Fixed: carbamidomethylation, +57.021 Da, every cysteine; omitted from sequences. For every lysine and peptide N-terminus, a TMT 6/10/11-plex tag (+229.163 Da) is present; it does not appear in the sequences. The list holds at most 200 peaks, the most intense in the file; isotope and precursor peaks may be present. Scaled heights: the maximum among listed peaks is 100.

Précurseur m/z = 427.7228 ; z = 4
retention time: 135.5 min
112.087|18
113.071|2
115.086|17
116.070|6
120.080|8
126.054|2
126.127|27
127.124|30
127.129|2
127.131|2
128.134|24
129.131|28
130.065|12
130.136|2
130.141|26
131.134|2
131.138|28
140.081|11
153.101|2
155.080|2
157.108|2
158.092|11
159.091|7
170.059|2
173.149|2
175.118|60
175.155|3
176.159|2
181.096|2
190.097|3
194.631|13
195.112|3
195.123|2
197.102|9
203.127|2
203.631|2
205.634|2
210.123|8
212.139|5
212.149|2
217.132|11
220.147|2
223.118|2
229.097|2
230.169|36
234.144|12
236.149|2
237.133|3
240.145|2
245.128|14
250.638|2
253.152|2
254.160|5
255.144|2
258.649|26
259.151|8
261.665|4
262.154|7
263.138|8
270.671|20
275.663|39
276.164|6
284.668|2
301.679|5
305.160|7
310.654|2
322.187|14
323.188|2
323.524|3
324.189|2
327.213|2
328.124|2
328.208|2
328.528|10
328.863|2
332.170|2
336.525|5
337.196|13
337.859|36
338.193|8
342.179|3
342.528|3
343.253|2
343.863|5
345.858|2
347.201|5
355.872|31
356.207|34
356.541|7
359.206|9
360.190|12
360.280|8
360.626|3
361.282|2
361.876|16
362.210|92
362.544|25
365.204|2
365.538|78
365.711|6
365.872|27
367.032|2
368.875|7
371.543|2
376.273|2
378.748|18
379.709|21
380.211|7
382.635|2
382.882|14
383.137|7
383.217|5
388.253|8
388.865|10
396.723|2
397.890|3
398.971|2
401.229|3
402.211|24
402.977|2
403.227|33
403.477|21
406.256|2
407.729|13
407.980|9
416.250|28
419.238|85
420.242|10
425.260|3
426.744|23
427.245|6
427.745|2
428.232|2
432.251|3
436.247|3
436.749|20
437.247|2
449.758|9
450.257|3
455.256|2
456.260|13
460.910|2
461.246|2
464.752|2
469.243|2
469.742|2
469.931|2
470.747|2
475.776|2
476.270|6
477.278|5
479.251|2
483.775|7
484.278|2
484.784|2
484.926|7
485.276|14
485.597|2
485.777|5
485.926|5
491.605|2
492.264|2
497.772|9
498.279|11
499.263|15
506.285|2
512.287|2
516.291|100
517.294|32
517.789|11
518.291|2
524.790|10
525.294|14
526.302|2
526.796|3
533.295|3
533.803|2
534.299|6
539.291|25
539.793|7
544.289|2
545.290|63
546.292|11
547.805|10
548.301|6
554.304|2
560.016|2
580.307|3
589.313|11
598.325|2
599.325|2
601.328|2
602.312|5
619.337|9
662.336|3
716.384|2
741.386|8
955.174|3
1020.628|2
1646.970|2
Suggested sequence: WEGRPRT(ph)PPFR - secure, 99%
Modifications: phosphorylation on T7
Precursor error: +0.7 ppm
Intensity explained: 46%
Bond coverage: 9 of 10
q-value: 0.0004
Source protein: Uncharacterized protein (CHLRE_14g611100v5, A0A2K3CX87)
Organism: Chlamydomonas reinhardtii
Measured neutral mass: 1706.862 Da
Order taken from the database: P5-R6
Peaks accounted for: 175.12 -> y_1 | 322.19 -> y_2 | 419.24 -> y_3 | 210.12 -> y_3²⁺ | 516.29 -> y_4 | 258.65 -> y_4²⁺ | 416.25 -> b_1 | 545.29 -> b_2 | 602.31 -> b_3 | 379.71 -> b_4²⁺ | 506.29 -> b_6²⁺ | 337.86 -> b_6³⁺ | 157.11 -> y_1-H2O | 158.09 -> y_1-NH3 | 305.16 -> y_2-NH3 | 401.23 -> y_3-H2O | 402.21 -> y_3-NH3 | 498.28 -> y_4-H2O | 499.26 -> y_4-NH3 | 599.33 -> y_5-H3PO4 | 741.39 -> b_4-NH3 | 497.77 -> b_6-NH3²⁺ | 547.81 -> b_7-H3PO4²⁺ | 388.25 -> a_1 | 403.23 -> precursor-H3PO4⁴⁺ | 342.18 -> int(PPF) | 112.09 -> immonium R-NH3 | 120.08 -> immonium F | 159.09 -> immonium W | 230.17 -> cleaved tag | 126.13 -> tag reporter | 127.12 -> tag reporter | 127.13 -> tag reporter | 127.13 -> tag reporter | 128.13 -> tag reporter | 129.13 -> tag reporter | 130.14 -> tag reporter | 130.14 -> tag reporter | 131.13 -> tag reporter | 131.14 -> tag reporter | 259.15 -> y_4²⁺ 13C | 323.19 -> y_2 13C | 338.19 -> b_6³⁺ 13C | 380.21 -> b_4²⁺ 13C | 403.48 -> precursor-H3PO4⁴⁺ 13C | 420.24 -> y_3 13C | 517.29 -> y_4 13C | 546.29 -> b_2 13C

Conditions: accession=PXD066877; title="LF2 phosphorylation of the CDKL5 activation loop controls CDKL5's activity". The sample was taken from Chlamydomonas reinhardtii. Protease for the digest: trypsin. Precursor fragmentation: HCD.